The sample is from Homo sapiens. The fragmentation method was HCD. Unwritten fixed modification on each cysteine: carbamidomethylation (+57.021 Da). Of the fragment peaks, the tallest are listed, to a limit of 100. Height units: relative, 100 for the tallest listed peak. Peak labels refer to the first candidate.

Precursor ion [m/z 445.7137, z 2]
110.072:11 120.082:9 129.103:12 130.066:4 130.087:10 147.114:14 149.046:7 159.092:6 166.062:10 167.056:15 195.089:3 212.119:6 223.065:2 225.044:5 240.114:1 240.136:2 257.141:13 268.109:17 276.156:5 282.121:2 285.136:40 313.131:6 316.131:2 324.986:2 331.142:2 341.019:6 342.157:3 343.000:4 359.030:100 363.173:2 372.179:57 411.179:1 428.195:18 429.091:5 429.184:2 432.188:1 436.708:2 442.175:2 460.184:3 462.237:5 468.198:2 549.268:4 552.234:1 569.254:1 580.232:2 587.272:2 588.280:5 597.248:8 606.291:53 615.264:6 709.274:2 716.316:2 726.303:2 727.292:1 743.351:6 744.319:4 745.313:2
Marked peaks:
ion	m/z
Imm-H	110.072
Imm-F	120.082
y1-H2O	129.103
y1-NH3	130.087
y1	147.114
Imm-W	159.092
int(HG)	195.089
a2	257.141
y2	276.156
int(HGS)	282.121
b2	285.136
int(GSW-H2O)	313.131
int(WE)	316.131
int(GSW)	331.142
b3	342.157
y6-H2O²⁺	363.173
y6²⁺	372.179
b4-H2O	411.179
parent-H2O²⁺	436.708
int(GSWE)	460.184
y3	462.237
int(HGSW)	468.198
y4	549.268
y5-H2O	588.280
y5	606.291
a6	716.316
b6-H2O	726.303
y6	743.351
b6	744.319
Ranked matches:
1. FHGSWEK, probability 99%
Theoretical neutral mass: 889.4083 Da; Error: +5.2 ppm; Explained intensity: 55%; Order not fixed by the main ion series: none